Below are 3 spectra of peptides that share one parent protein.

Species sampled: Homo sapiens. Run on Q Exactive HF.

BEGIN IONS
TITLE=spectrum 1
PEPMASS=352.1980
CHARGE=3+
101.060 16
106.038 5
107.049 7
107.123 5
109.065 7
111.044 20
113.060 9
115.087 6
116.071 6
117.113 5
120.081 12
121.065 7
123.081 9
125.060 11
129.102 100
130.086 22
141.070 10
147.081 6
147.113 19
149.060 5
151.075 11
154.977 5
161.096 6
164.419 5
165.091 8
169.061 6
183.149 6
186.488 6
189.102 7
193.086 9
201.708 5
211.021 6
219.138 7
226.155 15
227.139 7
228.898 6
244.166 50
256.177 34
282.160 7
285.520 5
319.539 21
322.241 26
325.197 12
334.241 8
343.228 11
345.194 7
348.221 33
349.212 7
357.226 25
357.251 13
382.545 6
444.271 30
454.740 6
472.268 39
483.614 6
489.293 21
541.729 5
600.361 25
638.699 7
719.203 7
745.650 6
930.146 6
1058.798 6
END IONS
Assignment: RVS[+79.9663]FKLPK
P(correct): 99%
Marked peaks:
* 129.102 = y1-H2O
* 244.166 = y2
* 472.268 = b4-H3PO4
* 256.177 = b2
* 600.361 = b5-H3PO4
* 357.226 = b6-H3PO4^2
* 130.086 = y1-NH3
* 319.539 = prec-H3PO4^3
* 147.113 = y1
* 226.155 = y2-H2O
* 357.251 = y3
* 120.081 = b2-NH3^2
* 325.197 = b3-H3PO4
* 227.139 = y2-NH3
* 454.740 = b7^2

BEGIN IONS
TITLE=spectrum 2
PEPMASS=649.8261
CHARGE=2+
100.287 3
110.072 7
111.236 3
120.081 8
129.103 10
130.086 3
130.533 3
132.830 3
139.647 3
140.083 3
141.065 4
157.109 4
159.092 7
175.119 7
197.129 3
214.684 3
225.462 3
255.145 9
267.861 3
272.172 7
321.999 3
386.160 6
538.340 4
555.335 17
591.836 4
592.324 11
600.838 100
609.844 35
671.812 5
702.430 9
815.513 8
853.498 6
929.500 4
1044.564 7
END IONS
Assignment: RC[+57.0215]S[+79.9663]LGIFLPR
P(correct): 99%
Marked peaks:
* 600.838 = prec-H3PO4^2
* 255.145 = y2-NH3
* 702.430 = y6
* 120.081 = F immonium
* 815.513 = y7
* 175.119 = y1
* 272.172 = y2
* 1044.564 = y9-H3PO4
* 386.160 = b3-H3PO4
* 929.500 = b8-H3PO4
* 157.109 = y1-H2O

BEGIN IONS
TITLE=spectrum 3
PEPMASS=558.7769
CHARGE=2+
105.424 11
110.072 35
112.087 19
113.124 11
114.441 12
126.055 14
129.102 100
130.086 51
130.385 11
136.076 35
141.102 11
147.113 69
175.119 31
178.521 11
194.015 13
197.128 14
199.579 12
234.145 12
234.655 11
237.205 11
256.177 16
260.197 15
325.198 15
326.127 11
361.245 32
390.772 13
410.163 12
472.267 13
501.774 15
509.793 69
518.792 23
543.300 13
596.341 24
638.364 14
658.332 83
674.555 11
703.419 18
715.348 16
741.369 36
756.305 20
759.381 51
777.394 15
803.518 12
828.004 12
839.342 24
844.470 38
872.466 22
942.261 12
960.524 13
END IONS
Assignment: RVS[+79.9663]FADTIK
P(correct): 99%
Marked peaks:
* 129.102 = y1-H2O
* 658.332 = b6-H3PO4
* 509.793 = prec-H3PO4^2
* 147.113 = y1
* 759.381 = b7-H3PO4
* 130.086 = y1-NH3
* 361.245 = y3
* 839.342 = b7-H2O
* 872.466 = b8-H3PO4
* 756.305 = b6
* 112.087 = R-NH3 immonium
* 256.177 = b2
* 260.197 = y2
* 325.198 = b3-H3PO4
* 543.300 = b5-H3PO4
* 472.267 = b4-H3PO4

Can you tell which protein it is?
Outer kinetochore KNL1 complex subunit KNL1 (KNL1, Q8NG31).